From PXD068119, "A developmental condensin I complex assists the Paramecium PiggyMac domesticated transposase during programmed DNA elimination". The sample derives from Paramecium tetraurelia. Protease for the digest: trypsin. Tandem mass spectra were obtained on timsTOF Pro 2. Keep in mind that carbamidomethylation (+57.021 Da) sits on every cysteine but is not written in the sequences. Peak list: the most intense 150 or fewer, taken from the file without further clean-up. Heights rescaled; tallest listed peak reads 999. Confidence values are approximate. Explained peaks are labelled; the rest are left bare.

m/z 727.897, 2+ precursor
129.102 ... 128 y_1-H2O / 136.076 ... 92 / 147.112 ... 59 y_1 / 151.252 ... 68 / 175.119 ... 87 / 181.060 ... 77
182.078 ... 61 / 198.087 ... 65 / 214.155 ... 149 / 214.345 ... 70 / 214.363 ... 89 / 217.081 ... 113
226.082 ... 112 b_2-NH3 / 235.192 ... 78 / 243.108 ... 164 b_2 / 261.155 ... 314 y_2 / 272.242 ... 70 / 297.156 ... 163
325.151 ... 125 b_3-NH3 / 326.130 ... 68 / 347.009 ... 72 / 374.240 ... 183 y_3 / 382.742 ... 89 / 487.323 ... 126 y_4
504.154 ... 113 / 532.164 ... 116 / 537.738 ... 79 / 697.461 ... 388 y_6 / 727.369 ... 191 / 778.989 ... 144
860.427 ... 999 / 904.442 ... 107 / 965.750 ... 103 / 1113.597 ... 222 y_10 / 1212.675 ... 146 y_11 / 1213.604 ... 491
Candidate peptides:
  QNVGETEPLIINK | secure
Mods: none
Chemical formula: C63H107N17O22
Monoisotopic mass: 1453.7777 Da
Explained intensity: 34%
Bond coverage: 7 of 12
Observed mass: 1453.779 Da
Residues whose order the peaks leave open: Q1-N2, G4-E7, P8-L9